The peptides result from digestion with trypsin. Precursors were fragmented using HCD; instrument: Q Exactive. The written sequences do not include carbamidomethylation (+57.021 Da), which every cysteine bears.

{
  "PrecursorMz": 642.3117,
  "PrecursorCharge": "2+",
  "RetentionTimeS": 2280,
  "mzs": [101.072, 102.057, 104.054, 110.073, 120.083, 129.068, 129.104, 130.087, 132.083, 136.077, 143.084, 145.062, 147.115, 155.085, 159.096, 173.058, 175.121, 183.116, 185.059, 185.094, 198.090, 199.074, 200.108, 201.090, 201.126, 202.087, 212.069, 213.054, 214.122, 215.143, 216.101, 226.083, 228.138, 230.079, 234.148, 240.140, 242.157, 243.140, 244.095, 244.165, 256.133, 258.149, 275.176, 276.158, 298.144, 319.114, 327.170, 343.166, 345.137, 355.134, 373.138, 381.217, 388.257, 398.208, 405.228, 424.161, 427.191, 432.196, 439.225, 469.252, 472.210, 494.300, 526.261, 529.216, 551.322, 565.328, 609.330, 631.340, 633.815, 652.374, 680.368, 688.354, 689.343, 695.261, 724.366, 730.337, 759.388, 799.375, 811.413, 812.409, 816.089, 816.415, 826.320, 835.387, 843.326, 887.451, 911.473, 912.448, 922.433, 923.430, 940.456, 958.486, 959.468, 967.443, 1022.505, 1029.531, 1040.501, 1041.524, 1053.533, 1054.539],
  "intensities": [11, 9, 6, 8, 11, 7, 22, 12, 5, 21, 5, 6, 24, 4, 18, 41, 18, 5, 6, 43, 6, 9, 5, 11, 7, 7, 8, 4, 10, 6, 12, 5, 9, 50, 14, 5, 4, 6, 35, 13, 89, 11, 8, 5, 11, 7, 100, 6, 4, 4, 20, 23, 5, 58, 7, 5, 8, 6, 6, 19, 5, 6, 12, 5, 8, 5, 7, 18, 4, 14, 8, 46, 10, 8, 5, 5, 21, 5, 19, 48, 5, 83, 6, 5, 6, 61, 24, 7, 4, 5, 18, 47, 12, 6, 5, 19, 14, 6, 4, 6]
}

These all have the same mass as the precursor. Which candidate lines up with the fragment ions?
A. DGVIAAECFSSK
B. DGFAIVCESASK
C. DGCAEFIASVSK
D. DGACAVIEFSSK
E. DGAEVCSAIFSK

Answer: E
Match counts for b and y ions: 3 for A, 3 for B, 3 for C, 6 for D and 13 for E.

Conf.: secure, 99%
Assignments: 102.057 is immonium E | 120.083 is immonium F | 129.104 is y1-H2O | 130.087 is y1-NH3 | 145.062 is a2 | 147.115 is y1 | 173.058 is b2 | 216.101 is a3 | 226.083 is b3-H2O | 234.148 is y2 | 244.095 is b3 | 355.134 is b4-H2O | 373.138 is b4 | 381.217 is y3 | 432.196 is int(CSAI) | 472.210 is b5 | 494.300 is y4 | 565.328 is y5 | 652.374 is y6 | 812.409 is y7 | 911.473 is y8 | 1022.505 is y9-H2O | 1040.501 is y9